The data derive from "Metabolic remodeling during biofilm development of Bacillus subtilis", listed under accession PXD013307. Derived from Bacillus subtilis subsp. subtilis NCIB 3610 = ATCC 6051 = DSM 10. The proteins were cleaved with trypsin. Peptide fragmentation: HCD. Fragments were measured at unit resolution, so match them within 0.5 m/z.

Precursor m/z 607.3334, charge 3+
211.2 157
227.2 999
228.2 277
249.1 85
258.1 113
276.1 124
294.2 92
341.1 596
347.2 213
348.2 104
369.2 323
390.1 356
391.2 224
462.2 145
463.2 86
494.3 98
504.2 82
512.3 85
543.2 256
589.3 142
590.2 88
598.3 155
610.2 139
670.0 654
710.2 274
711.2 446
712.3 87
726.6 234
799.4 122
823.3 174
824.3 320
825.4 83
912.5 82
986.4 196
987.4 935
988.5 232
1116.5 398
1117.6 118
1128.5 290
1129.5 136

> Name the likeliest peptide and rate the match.
[-17.0265]-QSGIIPISELSSLHVEK (0.99)

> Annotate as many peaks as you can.
y2-H2O (258.1); y2 (276.1); b4 (369.2); b8^2 (390.1); y4-H2O (494.3); y4 (512.3); b12-H2O^2 (589.3); b12^2 (598.3); y12^2 (670.0); y13^2 (726.6); y7 (799.4); y8 (912.5); y10 (1128.5); y10 iso1 (1129.5)

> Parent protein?
Small ribosomal subunit protein bS1 homolog (ypfD, P38494), residues 40 to 56.

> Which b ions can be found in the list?
b4, b8 and b12.

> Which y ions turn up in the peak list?
y2, y4, y7, y8, y10, y12 and y13.